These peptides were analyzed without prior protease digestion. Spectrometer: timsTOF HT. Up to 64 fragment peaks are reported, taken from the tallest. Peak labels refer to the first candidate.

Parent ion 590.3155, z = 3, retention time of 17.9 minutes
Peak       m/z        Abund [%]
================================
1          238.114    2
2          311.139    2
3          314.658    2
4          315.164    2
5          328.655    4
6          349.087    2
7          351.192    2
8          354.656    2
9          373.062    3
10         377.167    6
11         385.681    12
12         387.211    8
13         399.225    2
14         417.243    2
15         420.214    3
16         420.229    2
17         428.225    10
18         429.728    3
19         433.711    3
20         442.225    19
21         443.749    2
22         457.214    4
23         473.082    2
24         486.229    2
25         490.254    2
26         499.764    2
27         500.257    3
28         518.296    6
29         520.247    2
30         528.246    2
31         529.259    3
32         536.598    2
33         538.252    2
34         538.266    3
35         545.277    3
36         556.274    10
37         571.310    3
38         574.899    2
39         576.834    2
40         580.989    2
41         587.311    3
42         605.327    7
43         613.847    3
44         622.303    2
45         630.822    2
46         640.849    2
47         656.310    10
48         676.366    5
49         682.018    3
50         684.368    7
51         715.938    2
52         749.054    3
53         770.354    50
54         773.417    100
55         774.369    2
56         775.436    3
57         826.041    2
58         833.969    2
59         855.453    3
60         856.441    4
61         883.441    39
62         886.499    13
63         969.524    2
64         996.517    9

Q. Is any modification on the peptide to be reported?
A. No, none to report.

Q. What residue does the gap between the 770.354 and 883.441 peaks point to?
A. The gap is 113.087, which matches leucine or isoleucine (L/I), residue mass 113.084.

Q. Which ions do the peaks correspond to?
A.
  417.243 y5
  518.296 y6 +T
  605.327 y7 +S
  676.366 y8 +A
  773.417 y9 +P
  387.211 y9^2
  886.499 y10 +I
  443.749 y10^2
  457.214 b5
  528.246 b6 +A
  656.310 b7 +Q
  328.655 b7^2
  770.354 b8 +N
  385.681 b8^2
  883.441 b9 +I
  442.225 b9^2
  996.517 b10 +I
  587.311 y7-18
  377.167 b8-17^2
  433.711 b9-17^2
  490.254 b10-17^2
  500.257 a6

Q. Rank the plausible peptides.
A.
1) DGRGAAQNIIPASTGAAKA - high, 99%

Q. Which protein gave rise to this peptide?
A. Glyceraldehyde-3-phosphate dehydrogenase (Gapdh, P16858), residues 196 to 214 (not unique: other genes encoding it, 4).